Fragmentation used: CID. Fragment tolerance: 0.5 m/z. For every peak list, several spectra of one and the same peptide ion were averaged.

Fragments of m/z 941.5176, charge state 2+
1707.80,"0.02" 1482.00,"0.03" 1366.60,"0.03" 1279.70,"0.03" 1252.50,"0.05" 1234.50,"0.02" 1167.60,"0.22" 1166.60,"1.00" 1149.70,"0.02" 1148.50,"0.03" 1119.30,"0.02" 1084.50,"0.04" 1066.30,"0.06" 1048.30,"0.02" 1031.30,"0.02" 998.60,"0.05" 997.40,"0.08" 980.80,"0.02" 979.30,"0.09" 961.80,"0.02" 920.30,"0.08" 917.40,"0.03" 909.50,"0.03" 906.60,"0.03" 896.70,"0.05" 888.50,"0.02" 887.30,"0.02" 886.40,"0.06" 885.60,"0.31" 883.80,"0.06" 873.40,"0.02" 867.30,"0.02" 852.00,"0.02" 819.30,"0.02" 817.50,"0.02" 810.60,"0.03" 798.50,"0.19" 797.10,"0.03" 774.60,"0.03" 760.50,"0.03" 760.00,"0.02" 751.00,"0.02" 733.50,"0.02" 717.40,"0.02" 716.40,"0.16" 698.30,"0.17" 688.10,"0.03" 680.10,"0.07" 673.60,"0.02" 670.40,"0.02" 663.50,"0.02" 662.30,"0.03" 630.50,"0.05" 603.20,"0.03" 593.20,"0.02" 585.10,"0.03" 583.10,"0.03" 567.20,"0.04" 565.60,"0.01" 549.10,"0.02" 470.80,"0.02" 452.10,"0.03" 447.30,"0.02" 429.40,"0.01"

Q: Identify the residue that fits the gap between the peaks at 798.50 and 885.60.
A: The residue matching the gap of 87.10 is serine (S), residue mass 87.03.

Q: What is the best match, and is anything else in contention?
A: SSLIDSIPALSPAPSSLAR - 0.99

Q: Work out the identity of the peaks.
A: y12 1166.60, y9 885.60, y12 M+1 1167.60, y8 798.50, b7-H2O 698.30, b7 716.40, b10-H2O 979.30, b10 997.40, y9 M+1 886.40, b13 1252.50, y6 630.50, b11 1084.50, y13 1279.70, b6 603.20, y12-H2O 1148.50, y14 1366.60, b7 M+1 717.40

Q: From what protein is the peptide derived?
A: Inositol-1,4,5-trisphosphate 5-phosphatase 1 (syj1, O43001), residues 968 to 986.

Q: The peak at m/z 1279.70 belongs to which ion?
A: The peak at m/z 1279.70 is the ion y13, which here means the last 13 residues (IPALSPAPSSLAR), charge 1+.

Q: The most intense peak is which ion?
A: Peak at m/z 1166.60, assigned y12: the last 12 residues (PALSPAPSSLAR), charge 1+.

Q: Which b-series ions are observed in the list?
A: b6, b7, b10, b11 and b13.